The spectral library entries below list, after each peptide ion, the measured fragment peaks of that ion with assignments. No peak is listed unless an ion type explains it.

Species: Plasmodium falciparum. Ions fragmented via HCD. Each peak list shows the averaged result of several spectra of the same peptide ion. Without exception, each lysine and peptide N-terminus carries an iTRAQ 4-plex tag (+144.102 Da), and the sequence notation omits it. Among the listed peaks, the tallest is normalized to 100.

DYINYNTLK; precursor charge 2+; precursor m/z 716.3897
[136.076, 20][imm Y] [145.109, 28][cleaved tag] [198.087, 5][NT-H2O internal]
[215.139, 4][TL internal] [216.098, 5][NT internal] [260.136, 28][b1]
[274.188, 5][y1-NH3] [291.215, 100][y1] [386.287, 3][y2-H2O]
[395.204, 13][a2] [404.299, 49][y2] [423.199, 29][b2]
[487.335, 5][y3-H2O] [505.347, 38][y3] [508.288, 33][a3]
[536.285, 38][b3] [601.377, 6][y4-H2O] [602.366, 11][y4-NH3]
[619.389, 46][y4] [622.330, 6][a4] [650.327, 45][b4]
[707.382, 8][p-H2O++] [707.879, 25][p-NH3++] [765.432, 4][y5-NH3]
[782.454, 23][y5] [785.392, 6][a5] [813.388, 13][b5]
[879.473, 9][y6-NH3] [896.496, 44][y6] [927.437, 6][b6]
[1009.576, 9][y7] [1010.469, 4][b7-H2O]
Confidence in the match: confident

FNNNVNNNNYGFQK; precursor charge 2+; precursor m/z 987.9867
[136.076, 32][imm Y] [145.109, 53][cleaved tag] [201.099, 4][NN-CO internal]
[214.119, 7][NV internal] [229.094, 35][NN internal] [264.184, 11][a1]
[291.216, 100][y1] [292.179, 26][b1] [343.137, 8][NNN internal]
[401.265, 17][y2-H2O] [402.248, 32][y2-NH3] [406.222, 15][b2]
[419.275, 31][y2] [492.270, 13][a3] [520.266, 34][b3]
[566.344, 28][y3] [606.313, 16][a4] [617.283, 15][b4-NH3]
[623.366, 64][y4] [634.309, 83][b4] [705.384, 13][a5]
[716.351, 8][b5-NH3] [733.378, 38][b5] [786.431, 31][y5]
[830.393, 10][b6-NH3] [847.423, 15][b6] [848.413, 7][b6 isotope]
[883.441, 6][y6-NH3] [900.474, 18][y6] [944.436, 7][b7-NH3]
[961.461, 11][b7] [979.476, 55][p-NH3++] [997.487, 7][y7-NH3]
[1014.515, 16][y7] [1058.483, 7][b8-NH3] [1128.558, 14][y8]
[1172.524, 7][b9-NH3] [1225.573, 14][y9-NH3] [1242.604, 26][y9]
Confidence in the match: confident

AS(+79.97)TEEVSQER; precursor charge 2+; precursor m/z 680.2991
[101.071, 2][imm Q] [102.055, 2][imm E] [145.109, 11][cleaved tag]
[158.093, 2][y1-NH3] [175.120, 15][y1] [188.152, 10][a1]
[198.088, 1][SQ-H2O internal] [216.099, 2][SQ internal] [216.147, 9][b1]
[285.169, 10][b2-H3PO4] [287.136, 2][y2-NH3] [304.163, 4][y2]
[386.218, 3][b3-H3PO4] [432.222, 2][y3] [502.228, 2][y4-NH3]
[515.261, 4][b4-H3PO4] [519.255, 6][y4] [600.310, 1][y5-H2O]
[601.296, 2][y5-NH3] [618.325, 7][y5] [631.314, 100][p-H3PO4++]
[644.304, 6][b5-H3PO4] [671.297, 1][p-H2O++] [729.358, 2][y6-H2O]
[730.342, 2][y6-NH3] [742.279, 2][b5] [743.373, 3][b6-H3PO4]
[747.367, 7][y6] [830.406, 1][b7-H3PO4] [858.400, 2][y7-H2O]
[859.383, 1][y7-NH3] [876.411, 6][y7] [958.461, 1][b8-H3PO4]
[959.450, 2][y8-H2O] [960.439, 2][y8-NH3] [977.459, 8][y8]
[1046.480, 17][y9-H3PO4] [1087.512, 1][b9-H3PO4]
Confidence in the match: fairly confident
Alternative assignments: AST(+79.97)EEVSQER | doubtful

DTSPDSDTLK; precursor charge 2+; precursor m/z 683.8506
[145.109, 21][cleaved tag] [185.092, 2][SP internal] [213.088, 4][PD internal]
[232.142, 7][a1] [260.137, 49][b1] [291.216, 100][y1]
[300.120, 3][SPD internal] [333.190, 7][a2] [343.174, 3][b2-H2O]
[361.185, 16][b2] [404.300, 27][y2] [415.147, 7][PDSD internal]
[420.222, 17][a3] [430.207, 28][b3-H2O] [448.217, 30][b3]
[460.247, 3][y7++] [487.338, 3][y3-H2O] [505.348, 64][y3]
[516.195, 3][PDSDT internal] [602.367, 2][y4-H2O] [620.375, 9][y4]
[629.280, 2][PDSDTL internal] [642.287, 2][b5-H2O] [660.298, 26][b5]
[674.847, 20][p-H2O++] [689.397, 4][y5-H2O] [707.408, 44][y5]
[804.425, 2][y6-H2O] [822.435, 10][y6] [844.344, 2][b7-H2O]
[862.356, 18][b7] [901.479, 7][y7-H2O] [919.488, 67][y7]
[945.394, 5][b8-H2O] [963.401, 4][b8] [988.510, 3][y8-H2O]
[1006.520, 15][y8] [1089.559, 3][y9-H2O] [1107.569, 18][y9]
Confidence in the match: confident

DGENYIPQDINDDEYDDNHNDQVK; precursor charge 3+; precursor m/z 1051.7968
[101.071, 3][imm Q] [102.055, 7][imm E] [110.071, 15][imm H]
[136.075, 20][imm Y] [145.107, 13][cleaved tag] [200.140, 5][IN-CO internal]
[201.124, 3][DI-CO internal] [202.083, 6][ND-CO internal] [216.096, 4][EN-CO internal]
[217.082, 2][DE-CO internal] [226.081, 5][EN-H2O internal] [226.117, 15][PQ internal]
[227.067, 3][DE-H2O internal] [228.135, 9][IN internal] [229.119, 3][DI internal]
[230.076, 8][ND internal] [244.091, 11][EN internal] [245.075, 4][DE internal]
[250.116, 3][NY-CO internal] [252.108, 4][NH internal] [260.134, 10][b1]
[278.112, 4][NY internal] [291.213, 53][y1] [341.143, 37][PQD internal]
[345.102, 4][NDD internal] [357.175, 3][QDI internal] [390.280, 14][y2]
[442.735, 4][y6++] [446.197, 17][b3] [454.227, 7][IPQD internal]
[500.330, 5][y3-H2O] [501.313, 13][y3-NH3] [518.340, 12][y3]
[532.244, 5][a4] [560.241, 58][b4] [568.270, 3][PQDIN internal]
[633.367, 11][y4] [683.298, 6][PQDIND internal] [695.309, 54][a5]
[705.294, 11][b5-H2O] [706.288, 6][b5-H2O isotope] [723.304, 100][b5]
[747.410, 18][y5] [808.393, 9][a6] [819.360, 5][b6-NH3]
[836.388, 42][b6] [884.468, 9][y6] [998.512, 7][y7]
[1113.537, 5][y8] [1150.987, 2][y18-NH3++] [1151.494, 7][y18-NH3++ isotope]
[1159.497, 6][y18++] [1228.563, 6][y9] [1391.629, 3][y10]
Confidence in the match: confident